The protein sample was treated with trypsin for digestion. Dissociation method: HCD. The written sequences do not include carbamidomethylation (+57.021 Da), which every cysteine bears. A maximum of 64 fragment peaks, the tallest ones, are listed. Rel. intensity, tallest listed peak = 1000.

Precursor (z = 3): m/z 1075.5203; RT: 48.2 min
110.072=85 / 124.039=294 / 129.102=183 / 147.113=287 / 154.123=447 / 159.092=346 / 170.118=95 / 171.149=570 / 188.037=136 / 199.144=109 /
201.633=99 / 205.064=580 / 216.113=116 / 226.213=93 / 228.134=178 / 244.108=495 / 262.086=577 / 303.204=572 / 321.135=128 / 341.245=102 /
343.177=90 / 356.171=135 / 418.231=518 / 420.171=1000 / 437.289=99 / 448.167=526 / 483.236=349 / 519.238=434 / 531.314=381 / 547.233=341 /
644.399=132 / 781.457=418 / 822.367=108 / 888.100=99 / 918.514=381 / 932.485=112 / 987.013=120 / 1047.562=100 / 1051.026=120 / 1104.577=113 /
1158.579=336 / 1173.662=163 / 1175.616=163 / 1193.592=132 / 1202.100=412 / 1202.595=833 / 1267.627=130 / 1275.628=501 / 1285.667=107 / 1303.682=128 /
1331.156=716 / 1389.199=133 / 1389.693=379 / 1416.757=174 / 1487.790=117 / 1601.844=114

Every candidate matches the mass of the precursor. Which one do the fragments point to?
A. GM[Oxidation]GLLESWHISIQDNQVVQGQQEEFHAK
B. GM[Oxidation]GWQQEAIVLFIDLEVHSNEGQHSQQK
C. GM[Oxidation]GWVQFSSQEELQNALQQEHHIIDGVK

Option C. Matched fragment ions of the b and y series: 3 for A, 6 for B and 23 for C.

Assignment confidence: 0.99
Ions assigned: 147.113 (y_1 +K); 303.204 (y_3 +GV); 418.231 (y_4 +D); 531.314 (y_5 +I); 644.399 (y_6 +I); 781.457 (y_7 +H); 918.514 (y_8 +H); 1047.562 (y_9 +E); 1175.616 (y_10 +Q); 1303.682 (y_11 +Q); 1416.757 (y_12 +L); 1487.790 (y_13 +A); 1601.844 (y_14 +N); 1051.026 (y_18 2+); 1158.579 (y_20 2+ +SQ); 1202.100 (y_21 2+ +S); 1275.628 (y_22 2+ +F); 1389.199 (y_24 2+ +VQ); 205.064 (b_2 +GM[Oxidation]); 262.086 (b_3 +G); 448.167 (b_4 +W); 547.233 (b_5 +V); 822.367 (b_7 +QF); 129.102 (y_1-H2O); 1285.667 (y_11-H2O); 1193.592 (y_21-NH3 2+); 1331.156 (y_23-NH3 2+); 483.236 (b_5-CH4SO); 420.171 (a_4); 519.238 (a_5); 216.113 (internal-GW-CO); 228.134 (internal-VQ); 244.108 (internal-GW); 343.177 (internal-GWV); 110.072 (Imm-H); 159.092 (Imm-W); 1202.595 (y_21 2+ 13C); 1389.693 (y_24 2+ 13C)